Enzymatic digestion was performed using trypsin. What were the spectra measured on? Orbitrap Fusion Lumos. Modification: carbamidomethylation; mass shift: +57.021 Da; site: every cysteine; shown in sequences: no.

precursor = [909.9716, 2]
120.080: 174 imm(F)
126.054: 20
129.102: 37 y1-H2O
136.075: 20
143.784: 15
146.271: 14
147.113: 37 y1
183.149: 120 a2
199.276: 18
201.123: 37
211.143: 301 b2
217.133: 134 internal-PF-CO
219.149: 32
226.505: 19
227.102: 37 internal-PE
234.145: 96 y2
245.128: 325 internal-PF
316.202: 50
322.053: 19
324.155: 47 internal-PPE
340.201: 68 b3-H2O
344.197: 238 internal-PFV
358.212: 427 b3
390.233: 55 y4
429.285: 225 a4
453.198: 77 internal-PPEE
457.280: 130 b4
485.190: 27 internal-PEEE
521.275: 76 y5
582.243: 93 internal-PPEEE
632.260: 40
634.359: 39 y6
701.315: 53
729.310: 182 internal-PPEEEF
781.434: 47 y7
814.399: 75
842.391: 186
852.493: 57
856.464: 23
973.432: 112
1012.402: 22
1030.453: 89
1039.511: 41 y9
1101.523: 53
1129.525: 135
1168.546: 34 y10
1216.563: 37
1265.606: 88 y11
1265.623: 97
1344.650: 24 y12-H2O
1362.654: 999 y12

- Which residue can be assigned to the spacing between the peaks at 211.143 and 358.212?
  Between the peaks lies a gap of 147.069, matching phenylalanine (F), for which the residue mass is 147.068.

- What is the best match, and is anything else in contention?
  {"LPFVPPEEEFIMGVSK": "secure, 99%"}

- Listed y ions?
  y1, y2, y4, y5, y6, y7, y9, y10, y11 and y12.

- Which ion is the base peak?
  The peak at m/z 1362.654 is the ion y12, which here means the last 12 residues (PPEEEFIMGVSK), charge 1+.

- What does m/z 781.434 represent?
  m/z 781.434 is assigned as y7, that is, the last 7 residues (FIMGVSK), charge 1+.